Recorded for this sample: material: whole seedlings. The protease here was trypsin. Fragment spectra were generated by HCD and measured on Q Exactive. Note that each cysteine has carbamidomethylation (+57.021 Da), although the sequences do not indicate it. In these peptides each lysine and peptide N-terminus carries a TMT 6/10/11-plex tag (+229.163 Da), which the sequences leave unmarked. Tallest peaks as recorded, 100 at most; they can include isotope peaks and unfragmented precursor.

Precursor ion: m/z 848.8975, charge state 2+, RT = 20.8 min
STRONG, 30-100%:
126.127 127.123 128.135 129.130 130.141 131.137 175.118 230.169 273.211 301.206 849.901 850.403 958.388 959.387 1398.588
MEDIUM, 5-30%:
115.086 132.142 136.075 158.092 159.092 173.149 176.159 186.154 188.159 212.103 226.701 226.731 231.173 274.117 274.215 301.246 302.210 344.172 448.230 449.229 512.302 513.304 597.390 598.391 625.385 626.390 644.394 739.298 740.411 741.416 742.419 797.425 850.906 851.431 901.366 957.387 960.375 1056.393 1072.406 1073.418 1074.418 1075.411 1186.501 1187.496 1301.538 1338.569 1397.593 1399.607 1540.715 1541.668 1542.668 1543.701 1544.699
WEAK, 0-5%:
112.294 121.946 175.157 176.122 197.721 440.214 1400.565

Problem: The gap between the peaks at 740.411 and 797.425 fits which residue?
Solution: The distance between the peaks is 57.014, which fits the residue mass of glycine (G), 57.021.

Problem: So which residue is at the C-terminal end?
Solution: Arginine (R)

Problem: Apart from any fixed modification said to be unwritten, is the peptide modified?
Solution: Yes, the peptide bears deamidation on N5.

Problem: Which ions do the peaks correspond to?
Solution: 175.118 [y1 +R], 448.230 [y3 +SW], 957.387 [y7], 1072.406 [y8 +N(deam)], 301.206 [b1 +A], 512.302 [b3 +PN], 625.385 [b4 +L], 740.411 [b5 +N(deam)], 797.425 [b6 +G], 158.092 [y1-NH3], 344.172 [y2-NH3], 273.211 [a1], 597.390 [a4], 440.214 [int(PNLN(deam))], 136.075 [Imm-Y], 159.092 [Imm-W], 230.169 [whole tag], 126.127 [reporter], 127.123 [reporter], 128.135 [reporter], 129.130 [reporter], 130.141 [reporter], 131.137 [reporter], 132.142 [reporter iso1], 176.122 [y1 iso1], 231.173 [whole tag iso1], 274.215 [a1 iso1], 302.210 [b1 iso1], 626.390 [b4 iso1]

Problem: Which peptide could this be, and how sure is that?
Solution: APNLN(deam)GYCESWR
Confidence: 99%

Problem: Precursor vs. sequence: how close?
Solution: The m/z should be 848.9012 in theory, so the error is -4.3 ppm.

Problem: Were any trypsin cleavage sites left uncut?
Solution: No, none.